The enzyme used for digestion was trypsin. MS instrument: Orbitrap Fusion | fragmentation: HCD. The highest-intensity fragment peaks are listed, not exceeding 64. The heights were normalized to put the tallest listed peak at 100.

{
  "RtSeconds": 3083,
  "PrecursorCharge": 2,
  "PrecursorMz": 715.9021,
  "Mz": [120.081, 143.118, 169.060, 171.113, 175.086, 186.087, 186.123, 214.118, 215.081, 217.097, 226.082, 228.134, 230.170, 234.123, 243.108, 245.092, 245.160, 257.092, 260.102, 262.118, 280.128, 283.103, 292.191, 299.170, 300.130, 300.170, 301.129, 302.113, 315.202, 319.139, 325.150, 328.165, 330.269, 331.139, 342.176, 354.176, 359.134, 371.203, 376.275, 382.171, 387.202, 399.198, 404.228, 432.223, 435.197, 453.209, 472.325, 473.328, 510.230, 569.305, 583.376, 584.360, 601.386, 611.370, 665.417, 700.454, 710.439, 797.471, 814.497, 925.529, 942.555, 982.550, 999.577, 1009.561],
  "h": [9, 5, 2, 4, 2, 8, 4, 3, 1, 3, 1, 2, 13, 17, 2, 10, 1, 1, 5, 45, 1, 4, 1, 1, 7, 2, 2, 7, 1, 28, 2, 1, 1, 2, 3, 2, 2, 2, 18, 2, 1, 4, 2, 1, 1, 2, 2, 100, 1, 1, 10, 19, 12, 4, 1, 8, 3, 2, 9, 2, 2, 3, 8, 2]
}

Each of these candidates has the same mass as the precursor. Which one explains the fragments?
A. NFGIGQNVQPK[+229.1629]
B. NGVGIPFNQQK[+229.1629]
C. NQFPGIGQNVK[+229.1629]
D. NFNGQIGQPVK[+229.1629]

Answer: A
Matches (b and y ions) = 10 for A, 2 for B, 2 for C and 3 for D.

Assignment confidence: 0.99
Peaks accounted for: Imm-F (120.081); internal GI-CO (143.118); internal GI (171.113); internal GQ (186.087); internal NV-CO (186.123); internal NV (214.118); internal VQ (228.134); cleaved tag (230.170); a2 (234.123); internal QN (243.108); b2-NH3 (245.092); b2 (262.118); internal IGQ (299.170); internal GQN (300.130); b3-H2O (301.129); b3-NH3 (302.113); b3 (319.139); internal QNV (342.176); y1 (376.275); internal GQNV (399.198); a4 (404.228); b4 (432.223); y2 (473.328); y3-H2O (583.376); y3-NH3 (584.360); y3 (601.386); y4 (700.454); y5-NH3 (797.471); y5 (814.497); y6-NH3 (925.529); y6 (942.555); y7-NH3 (982.550); y7 (999.577)